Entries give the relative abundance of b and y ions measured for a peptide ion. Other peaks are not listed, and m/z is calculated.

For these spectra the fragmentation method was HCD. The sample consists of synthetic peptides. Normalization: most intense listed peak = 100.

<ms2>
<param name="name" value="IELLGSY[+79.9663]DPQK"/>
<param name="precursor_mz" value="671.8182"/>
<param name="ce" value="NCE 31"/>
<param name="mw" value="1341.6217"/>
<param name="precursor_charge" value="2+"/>
<Mz>147.113 243.134 275.171 356.218 372.224 437.671 469.302 487.251 494.213 550.755 730.281 817.313 874.334 987.418 1100.502 1229.545</Mz>
<rel_int>3 92 1 40 45 1 1 4 5 1 7 13 100 40 25 2</rel_int>
<assignment>"y1" "b2" "y2" "b3" "y3" "y7++" "b4" "y4" "y8++" "y9++" "y5" "y6" "y7" "y8" "y9" "y10"</assignment>
</ms2>

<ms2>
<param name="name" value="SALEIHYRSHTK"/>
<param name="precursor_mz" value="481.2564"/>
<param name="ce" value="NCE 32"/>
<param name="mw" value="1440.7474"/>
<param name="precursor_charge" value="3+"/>
<Mz>147.113 159.076 248.160 272.160 385.219 396.212 401.203 464.741 472.251 521.283 585.804 628.353 642.346 677.865 791.416 928.475 1041.559</Mz>
<rel_int>6 32 14 5 2 3 3 39 3 44 62 7 100 17 20 15 4</rel_int>
<assignment>"y1" "b2" "y2" "b3" "y3" "y6++" "b4" "y7++" "y4" "y8++" "y9++" "y5" "y10++" "y11++" "y6" "y7" "y8"</assignment>
</ms2>

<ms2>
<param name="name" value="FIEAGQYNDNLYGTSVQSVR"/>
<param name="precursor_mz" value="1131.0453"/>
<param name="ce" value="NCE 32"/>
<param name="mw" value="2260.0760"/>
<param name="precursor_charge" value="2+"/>
<Mz>175.119 261.160 361.219 390.202 461.239 489.278 588.346 646.320 675.378 776.426 833.448 996.511 1109.595 1223.638 1338.665 1452.708 1615.771 1800.851 1871.888</Mz>
<rel_int>27 37 25 20 9 19 11 9 33 18 100 86 26 31 18 46 41 16 12</rel_int>
<assignment>"y1" "b2" "y3" "b3" "b4" "y4" "y5" "b6" "y6" "y7" "y8" "y9" "y10" "y11" "y12" "y13" "y14" "y16" "y17"</assignment>
</ms2>

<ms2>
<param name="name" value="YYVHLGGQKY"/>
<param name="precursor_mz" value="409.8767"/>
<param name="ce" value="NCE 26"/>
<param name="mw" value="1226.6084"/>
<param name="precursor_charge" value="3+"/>
<Mz>182.081 282.134 310.176 327.134 333.184 401.714 438.235 451.248 495.256 523.775 532.780 552.278 563.261 665.362 802.421 901.489 918.447</Mz>
<rel_int>19 3 11 7 3 54 2 66 4 4 100 34 9 32 17 1 2</rel_int>
<assignment>"y1" "b4++" "y2" "b2" "y6++" "y7++" "y3" "y8++" "y4" "b9++" "y9++" "y5" "b4" "y6" "y7" "y8" "b8"</assignment>
</ms2>

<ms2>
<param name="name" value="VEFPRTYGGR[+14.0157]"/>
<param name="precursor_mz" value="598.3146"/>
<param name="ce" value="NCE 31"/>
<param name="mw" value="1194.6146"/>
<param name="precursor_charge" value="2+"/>
<Mz>189.135 229.118 303.178 376.187 410.725 466.241 475.740 484.259 548.780 567.289 629.341 893.452 950.473 1007.495</Mz>
<rel_int>8 25 2 2 11 4 23 100 3 8 2 3 11 8</rel_int>
<assignment>"y1" "b2" "y3" "b3" "y7++" "y4" "b8++" "y8++" "y9++" "y5" "b5" "b7" "b8" "b9"</assignment>
</ms2>

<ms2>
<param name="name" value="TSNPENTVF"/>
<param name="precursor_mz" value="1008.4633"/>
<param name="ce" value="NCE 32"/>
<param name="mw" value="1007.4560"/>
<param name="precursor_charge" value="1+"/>
<Mz>189.087 265.155 303.130 400.183 529.225 643.268 706.341 744.316</Mz>
<rel_int>28 17 89 56 94 33 100 56</rel_int>
<assignment>"b2" "y2" "b3" "b4" "b5" "b6" "y6" "b7"</assignment>
</ms2>

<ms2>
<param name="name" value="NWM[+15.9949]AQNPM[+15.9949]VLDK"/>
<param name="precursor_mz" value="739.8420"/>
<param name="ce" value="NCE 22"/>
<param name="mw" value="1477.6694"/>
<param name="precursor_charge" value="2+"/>
<Mz>147.113 262.140 301.130 375.224 448.165 474.292 519.202 589.781 621.328 647.261 682.820 718.380 761.304 832.423 960.482 1005.392 1031.519 1104.460 1178.554 1217.544 1332.571</Mz>
<rel_int>15 44 72 51 57 15 33 32 5 29 50 100 49 70 48 6 100 23 90 17 8</rel_int>
<assignment>"y1" "y2" "b2" "y3" "b3" "y4" "b4" "y10++" "y5" "b5" "y11++" "y6" "b6" "y7" "y8" "b8" "y9" "b9" "y10" "b10" "b11"</assignment>
</ms2>

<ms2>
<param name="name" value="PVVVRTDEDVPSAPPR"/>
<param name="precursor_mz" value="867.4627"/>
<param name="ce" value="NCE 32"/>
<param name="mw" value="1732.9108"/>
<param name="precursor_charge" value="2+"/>
<Mz>175.119 197.128 296.197 369.224 395.265 440.262 506.259 551.366 555.793 624.346 670.334 723.415 767.441 838.442 967.484 1011.511 1082.511 1110.579 1183.559 1365.701</Mz>
<rel_int>14 20 13 23 4 5 2 7 3 23 4 100 25 8 17 78 4 11 11 15</rel_int>
<assignment>"y1" "b2" "b3" "y3" "b4" "y4" "b9++" "b5" "b10++" "y6" "y12++" "y7" "b7" "y8" "y9" "b9" "y10" "b10" "y11" "b13"</assignment>
</ms2>

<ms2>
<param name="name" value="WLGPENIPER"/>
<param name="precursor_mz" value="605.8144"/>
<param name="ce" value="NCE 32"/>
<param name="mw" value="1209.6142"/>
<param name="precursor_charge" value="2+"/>
<Mz>175.119 300.171 304.162 357.192 401.214 427.722 456.233 512.775 514.298 583.287 628.341 757.384 854.437 911.458 1024.542</Mz>
<rel_int>15 11 2 4 32 11 6 3 6 3 13 5 19 100 15</rel_int>
<assignment>"y1" "b2" "y2" "b3" "y3" "y7++" "y8++" "y9++" "y4" "b5" "y5" "y6" "y7" "y8" "y9"</assignment>
</ms2>

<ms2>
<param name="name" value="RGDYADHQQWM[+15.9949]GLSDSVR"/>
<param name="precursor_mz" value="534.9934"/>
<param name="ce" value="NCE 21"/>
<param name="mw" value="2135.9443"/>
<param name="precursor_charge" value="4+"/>
<Mz>175.119 282.143 338.685 361.219 367.196 419.851 440.713 468.863 476.246 487.870 492.220 525.565 536.234 549.251 554.576 563.278 629.273 676.362 702.791 731.302 733.384 787.854 880.419</Mz>
<rel_int>1 7 2 8 1 10 3 27 15 29 2 4 17 1 7 100 22 5 16 88 27 8 1</rel_int>
<assignment>"y1" "y5++" "y6++" "y3" "y7++" "b10+++" "y8++" "b11+++" "y4" "b12+++" "b4" "b13+++" "b9++" "y14+++" "b14+++" "y5" "b10++" "y6" "b11++" "b12++" "y7" "y13++" "y8"</assignment>
</ms2>

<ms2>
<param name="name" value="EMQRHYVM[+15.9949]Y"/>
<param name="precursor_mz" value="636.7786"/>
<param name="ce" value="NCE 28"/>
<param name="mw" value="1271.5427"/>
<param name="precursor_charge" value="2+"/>
<Mz>182.081 329.117 341.658 423.190 428.185 472.724 506.737 545.250 546.242 572.257 682.309 728.307 845.372 944.441 1012.467 1091.476</Mz>
<rel_int>27 44 4 16 7 42 7 5 100 9 20 5 27 44 4 13</rel_int>
<assignment>"y1" "y2" "b5++" "b6++" "y3" "b7++" "y7++" "b4" "b8++" "y8++" "b5" "y5" "b6" "b7" "y7" "b8"</assignment>
</ms2>